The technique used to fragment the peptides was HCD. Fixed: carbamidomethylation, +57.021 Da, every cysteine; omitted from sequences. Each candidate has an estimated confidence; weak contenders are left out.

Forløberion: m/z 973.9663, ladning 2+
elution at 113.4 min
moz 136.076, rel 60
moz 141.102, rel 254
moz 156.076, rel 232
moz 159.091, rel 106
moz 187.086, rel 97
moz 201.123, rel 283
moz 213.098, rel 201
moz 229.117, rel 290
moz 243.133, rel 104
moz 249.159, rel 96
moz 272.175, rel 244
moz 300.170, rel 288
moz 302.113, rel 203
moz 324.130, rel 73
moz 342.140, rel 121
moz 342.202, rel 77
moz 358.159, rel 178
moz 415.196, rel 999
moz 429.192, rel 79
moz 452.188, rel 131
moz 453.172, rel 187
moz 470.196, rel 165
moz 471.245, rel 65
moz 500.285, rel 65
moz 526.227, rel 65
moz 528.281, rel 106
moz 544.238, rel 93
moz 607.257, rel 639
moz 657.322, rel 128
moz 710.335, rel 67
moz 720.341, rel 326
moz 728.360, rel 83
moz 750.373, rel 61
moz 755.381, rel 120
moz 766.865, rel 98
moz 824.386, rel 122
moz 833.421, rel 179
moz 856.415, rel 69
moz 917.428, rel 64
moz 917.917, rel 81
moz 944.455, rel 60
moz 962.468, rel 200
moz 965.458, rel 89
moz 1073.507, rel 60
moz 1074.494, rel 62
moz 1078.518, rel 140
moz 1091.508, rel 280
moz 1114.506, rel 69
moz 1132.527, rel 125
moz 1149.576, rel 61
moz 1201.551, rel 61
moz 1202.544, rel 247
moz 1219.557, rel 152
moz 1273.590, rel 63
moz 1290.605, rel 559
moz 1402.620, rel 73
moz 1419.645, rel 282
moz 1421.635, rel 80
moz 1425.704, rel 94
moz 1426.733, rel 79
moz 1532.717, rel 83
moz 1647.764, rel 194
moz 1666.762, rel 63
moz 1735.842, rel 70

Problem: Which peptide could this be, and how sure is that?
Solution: LWDLEAQEEILHQEGH [firm, 99%]

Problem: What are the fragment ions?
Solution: 156.076 = y1; 213.098 = y2; 342.140 = y3; 470.196 = y4; 607.257 = y5; 720.341 = y6; 833.421 = y7; 962.468 = y8; 1091.508 = y9; 1219.557 = y10; 1290.605 = y11; 1419.645 = y12; 710.335 = y12²⁺; 1532.717 = y13; 766.865 = y13²⁺; 1647.764 = y14; 824.386 = y14²⁺; 917.428 = y15²⁺; 300.170 = b2; 415.196 = b3; 528.281 = b4; 657.322 = b5; 728.360 = b6; 856.415 = b7; 1114.506 = b9; 324.130 = y3-H2O; 452.188 = y4-H2O; 453.172 = y4-NH3; 944.455 = y8-H2O; 1073.507 = y9-H2O; 1074.494 = y9-NH3; 1201.551 = y10-H2O; 1202.544 = y10-NH3; 1273.590 = y11-NH3; 1402.620 = y12-NH3; 272.175 = a2; 500.285 = a4; 965.458 = p-NH3²⁺; 201.123 = internal DL-CO; 229.117 = internal DL; 243.133 = internal LE; 302.113 = internal WD; 358.159 = internal DLE; 544.238 = internal WDLE; 159.091 = W immonium

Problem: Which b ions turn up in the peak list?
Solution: b2, b3, b4, b5, b6, b7 and b9.

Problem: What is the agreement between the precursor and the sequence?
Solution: Error +0.5 ppm vs. calculated m/z 973.9658.